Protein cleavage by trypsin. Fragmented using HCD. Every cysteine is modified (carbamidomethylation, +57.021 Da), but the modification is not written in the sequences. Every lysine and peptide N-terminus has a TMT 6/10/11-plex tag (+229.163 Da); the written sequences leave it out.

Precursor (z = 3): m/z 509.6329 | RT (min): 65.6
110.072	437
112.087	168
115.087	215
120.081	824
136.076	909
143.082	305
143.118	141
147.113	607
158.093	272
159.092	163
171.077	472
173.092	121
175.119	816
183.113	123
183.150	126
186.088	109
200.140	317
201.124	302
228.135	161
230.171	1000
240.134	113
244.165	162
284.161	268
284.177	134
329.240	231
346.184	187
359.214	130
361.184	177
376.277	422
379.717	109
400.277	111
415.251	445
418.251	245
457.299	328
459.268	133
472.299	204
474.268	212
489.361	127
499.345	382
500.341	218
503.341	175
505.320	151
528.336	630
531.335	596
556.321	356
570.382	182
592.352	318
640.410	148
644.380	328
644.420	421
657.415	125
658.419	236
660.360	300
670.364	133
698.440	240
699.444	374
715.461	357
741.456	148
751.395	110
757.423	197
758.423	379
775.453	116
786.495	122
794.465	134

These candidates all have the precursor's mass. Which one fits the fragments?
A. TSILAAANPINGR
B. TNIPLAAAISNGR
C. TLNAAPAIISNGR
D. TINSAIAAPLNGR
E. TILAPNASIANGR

A, peptide TSILAAANPINGR. Looking at matched b and y ions, we get 10 for A, 2 for B, 2 for C, 4 for D and 2 for E.

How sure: high, 99%
Labelled peaks:
230.171 → whole tag
175.119 → y1
531.335 → b3
644.420 → b4
715.461 → b5
556.321 → y5
158.093 → y1-NH3
418.251 → b2
346.184 → y3
503.341 → a3
112.087 → R-NH3 immonium
459.268 → y4
670.364 → y6
786.495 → b6